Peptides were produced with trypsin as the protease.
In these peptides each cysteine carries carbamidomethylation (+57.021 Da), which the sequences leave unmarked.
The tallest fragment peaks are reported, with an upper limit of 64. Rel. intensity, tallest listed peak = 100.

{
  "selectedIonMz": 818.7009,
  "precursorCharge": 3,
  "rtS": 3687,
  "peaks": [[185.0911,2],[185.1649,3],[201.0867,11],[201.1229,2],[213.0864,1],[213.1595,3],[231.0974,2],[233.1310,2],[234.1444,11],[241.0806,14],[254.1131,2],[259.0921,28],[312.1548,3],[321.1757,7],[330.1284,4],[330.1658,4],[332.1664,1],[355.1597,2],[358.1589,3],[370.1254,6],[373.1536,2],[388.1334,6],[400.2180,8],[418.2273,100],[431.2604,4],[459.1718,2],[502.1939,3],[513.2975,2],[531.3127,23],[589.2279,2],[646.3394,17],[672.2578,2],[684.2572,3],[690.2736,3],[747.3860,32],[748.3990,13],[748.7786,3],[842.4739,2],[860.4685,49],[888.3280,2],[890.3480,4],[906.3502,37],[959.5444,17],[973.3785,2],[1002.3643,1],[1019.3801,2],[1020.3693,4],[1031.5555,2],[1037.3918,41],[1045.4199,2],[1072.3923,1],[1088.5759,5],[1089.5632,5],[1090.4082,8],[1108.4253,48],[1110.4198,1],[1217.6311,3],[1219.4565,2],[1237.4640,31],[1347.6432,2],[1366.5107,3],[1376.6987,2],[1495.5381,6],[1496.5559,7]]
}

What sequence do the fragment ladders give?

Neutral mass 2453.081 Da (precursor m/z 818.7009, 3+).

Here is the y series, read from the C-terminus and starting from water plus a proton (19.018):
y2 234.1444: +215.1266 = a gap consistent with K + S
y3 321.1757: +87.0313 = S
y4 418.2273: +97.0516 = P
y5 531.3127: +113.0854 = L/I
y6 646.3394: +115.0267 = D
y7 747.3860: +101.0466 = T
y8 860.4685: +113.0825 = L/I
y9 959.5444: +99.0759 = V
y10 1088.5759: +129.0315 = E
y11 1217.6311: +129.0552 = E
Remaining mass between the last y ion and MH+: 1236.46 = a gap (residues unknown)

Here is the b series, read from the N-terminus and starting from a proton (1.007):
b(n) 373.1536: +372.1463 = possibly W + W
b(n) 502.1939: +129.0403 = E
b(n) 589.2279: +87.0340 = S
b(n) 690.2736: +101.0457 = T
b(n) 906.3502: +216.0766 = a gap consistent with D + T, or E + S
b(n) 1037.3918: +131.0416 = M
b(n) 1108.4253: +71.0335 = A
b(n) 1237.4640: +129.0387 = E
b(n) 1366.5107: +129.0467 = E
b(n) 1495.5381: +129.0274 = E

What the steps support is [372.1463 Da]EST[216.0766 Da]MAEEEVLTDLPS[215.1266 Da]; they leave the rest open. L is written for L/I.

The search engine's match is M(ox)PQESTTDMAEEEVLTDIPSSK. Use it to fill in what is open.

M(ox)PQ weighs 372.147, for the gap of 372.1463.
TD weighs 216.075, for the gap of 216.0766.
SK weighs 215.127, for the gap of 215.1266.
The whole peptide comes to 2453.083 Da, against 2453.081 measured.

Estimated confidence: 98%
Labelled peaks: 185.0911 is int(PS), 185.1649 is int(VL-CO), 201.0867 is int(AE), 213.1595 is int(VL), 231.0974 is int(EE-CO), 234.1444 is y2, 241.0806 is int(EE-H2O), 259.0921 is int(EE), 312.1548 is int(LTD-H2O), 321.1757 is y3, 330.1284 is int(AEE), 330.1658 is int(LTD), 355.1597 is int(PQE), 358.1589 is int(EEV), 370.1254 is int(EEE-H2O), 373.1536 is b3, 388.1334 is int(EEE), 400.2180 is y4-H2O, 418.2273 is y4, 459.1718 is int(AEEE), 502.1939 is b4, 513.2975 is y5-H2O, 531.3127 is y5, 589.2279 is b5, 646.3394 is y6, 672.2578 is b6-H2O, 690.2736 is b6, 747.3860 is y7, 860.4685 is y8, 906.3502 is b8, 959.5444 is y9, 1019.3801 is b9-H2O, 1020.3693 is b9-NH3, 1037.3918 is b9, 1088.5759 is y10, 1090.4082 is b10-H2O, 1108.4253 is b10, 1217.6311 is y11, 1219.4565 is b11-H2O, 1237.4640 is b11, 1366.5107 is b12, 1495.5381 is b13